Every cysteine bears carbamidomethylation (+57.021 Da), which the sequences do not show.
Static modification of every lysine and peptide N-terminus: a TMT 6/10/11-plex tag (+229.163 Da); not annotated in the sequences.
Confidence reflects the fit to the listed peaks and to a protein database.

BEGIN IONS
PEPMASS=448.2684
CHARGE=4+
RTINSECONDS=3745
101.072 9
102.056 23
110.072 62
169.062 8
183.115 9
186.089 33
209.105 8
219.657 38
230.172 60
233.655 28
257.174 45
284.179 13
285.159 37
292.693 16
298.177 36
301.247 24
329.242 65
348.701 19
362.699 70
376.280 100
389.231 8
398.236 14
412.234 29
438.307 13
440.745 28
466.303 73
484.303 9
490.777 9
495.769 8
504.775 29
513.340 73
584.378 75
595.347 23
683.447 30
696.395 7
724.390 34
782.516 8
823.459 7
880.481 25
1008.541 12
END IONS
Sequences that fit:
#1 VHEEVGQVVAHK (prob. 0.99)
PTMs: only the fixed ones | Theoretical neutral mass: 1789.0252 Da | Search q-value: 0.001 | Precursor neutral mass: 1789.044 Da
Assigned peaks:
y1: 376.280
y2: 513.340
y2++: 257.174
y3: 584.378
y3++: 292.693
y4: 683.447
y5: 782.516
y7++: 484.303
b1: 329.242
b2: 466.303
b2++: 233.655
b3: 595.347
b3++: 298.177
b4: 724.390
b4++: 362.699
b5: 823.459
b5++: 412.234
b6: 880.481
b6++: 440.745
b7: 1008.541
b7++: 504.775
y3-NH3++: 284.179
b7-H2O++: 495.769
a1: 301.247
a2: 438.307
a4: 696.395
int GQ: 186.089
int AH: 209.105
int VGQ: 285.159
Q immonium: 101.072
E immonium: 102.056
H immonium: 110.072
whole tag: 230.172

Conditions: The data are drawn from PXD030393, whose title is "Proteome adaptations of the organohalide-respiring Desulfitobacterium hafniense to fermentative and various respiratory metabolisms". The sample under study is from Desulfitobacterium hafniense DCB-2. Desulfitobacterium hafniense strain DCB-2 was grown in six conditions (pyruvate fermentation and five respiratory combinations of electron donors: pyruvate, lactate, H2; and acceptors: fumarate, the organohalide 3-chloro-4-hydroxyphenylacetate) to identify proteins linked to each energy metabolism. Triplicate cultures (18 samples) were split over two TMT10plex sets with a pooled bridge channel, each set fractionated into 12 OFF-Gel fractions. The digestion used trypsin. MS2 spectra: HCD, acquired on Orbitrap Fusion Lumos.